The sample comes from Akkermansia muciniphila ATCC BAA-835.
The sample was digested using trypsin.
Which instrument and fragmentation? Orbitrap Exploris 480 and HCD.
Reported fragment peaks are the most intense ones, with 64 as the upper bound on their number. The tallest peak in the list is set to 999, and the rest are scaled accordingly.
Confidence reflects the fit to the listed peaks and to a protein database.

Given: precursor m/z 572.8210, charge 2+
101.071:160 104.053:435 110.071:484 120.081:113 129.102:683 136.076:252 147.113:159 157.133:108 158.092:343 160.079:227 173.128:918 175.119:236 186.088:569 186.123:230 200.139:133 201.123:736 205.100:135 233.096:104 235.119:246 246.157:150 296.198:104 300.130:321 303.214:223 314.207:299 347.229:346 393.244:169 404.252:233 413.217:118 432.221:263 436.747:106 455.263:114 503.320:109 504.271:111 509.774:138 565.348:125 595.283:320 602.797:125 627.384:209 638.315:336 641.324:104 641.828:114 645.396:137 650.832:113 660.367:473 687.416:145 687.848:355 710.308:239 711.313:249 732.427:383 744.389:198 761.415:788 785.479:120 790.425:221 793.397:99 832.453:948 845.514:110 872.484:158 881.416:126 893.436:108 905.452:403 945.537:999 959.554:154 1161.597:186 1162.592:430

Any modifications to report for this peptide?
Modifications to report: none.

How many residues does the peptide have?
Residue count: 12.

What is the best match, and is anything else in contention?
{"NANISAAVGKLS": "99%"}

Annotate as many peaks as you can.
y3 (347.229); y4 (404.252); y5 (503.320); y7 (645.396); y8 (732.427); y9 (845.514); y10 (959.554); b2 (186.088); b3 (300.130); b4 (413.217); y2-H2O (201.123); y7-H2O (627.384); a2 (158.092)